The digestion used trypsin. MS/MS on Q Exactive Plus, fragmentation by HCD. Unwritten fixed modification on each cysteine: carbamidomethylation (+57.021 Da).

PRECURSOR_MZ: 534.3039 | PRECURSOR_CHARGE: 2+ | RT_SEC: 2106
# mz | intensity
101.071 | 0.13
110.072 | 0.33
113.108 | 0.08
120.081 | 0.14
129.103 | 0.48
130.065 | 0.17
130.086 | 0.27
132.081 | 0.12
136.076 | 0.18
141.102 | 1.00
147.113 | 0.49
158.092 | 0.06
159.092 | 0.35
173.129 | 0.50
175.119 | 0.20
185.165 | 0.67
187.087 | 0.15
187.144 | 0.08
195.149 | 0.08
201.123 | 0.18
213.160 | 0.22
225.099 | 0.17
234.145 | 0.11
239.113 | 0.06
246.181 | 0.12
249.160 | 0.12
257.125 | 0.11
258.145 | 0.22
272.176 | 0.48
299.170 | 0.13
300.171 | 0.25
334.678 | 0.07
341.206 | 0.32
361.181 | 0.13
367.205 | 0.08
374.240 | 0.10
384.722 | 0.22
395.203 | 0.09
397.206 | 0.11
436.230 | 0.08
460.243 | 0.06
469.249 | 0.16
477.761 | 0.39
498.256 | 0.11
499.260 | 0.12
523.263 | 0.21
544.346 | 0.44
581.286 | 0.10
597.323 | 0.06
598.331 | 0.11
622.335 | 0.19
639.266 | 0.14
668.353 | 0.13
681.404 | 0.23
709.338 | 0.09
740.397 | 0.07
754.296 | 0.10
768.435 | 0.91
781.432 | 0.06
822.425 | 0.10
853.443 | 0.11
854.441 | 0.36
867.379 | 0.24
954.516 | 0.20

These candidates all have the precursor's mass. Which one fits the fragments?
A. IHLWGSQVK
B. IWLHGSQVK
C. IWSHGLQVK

IWSHGLQVK (C).

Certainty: 0.99
Matched peaks:
immonium Q 101.071
immonium H 110.072
y1-H2O 129.103
y1-NH3 130.086
y1 147.113
immonium W 159.092
int SH 225.099
y2 246.181
a2 272.176
int GLQ 299.170
b2 300.171
y6++ 341.206
y3 374.240
y7++ 384.722
int SHGL 395.203
int HGLQ 436.230
y8-NH3++ 469.249
y8++ 477.761
y5 544.346
b5 581.286
y6 681.404
y7 768.435
b7 822.425
y8 954.516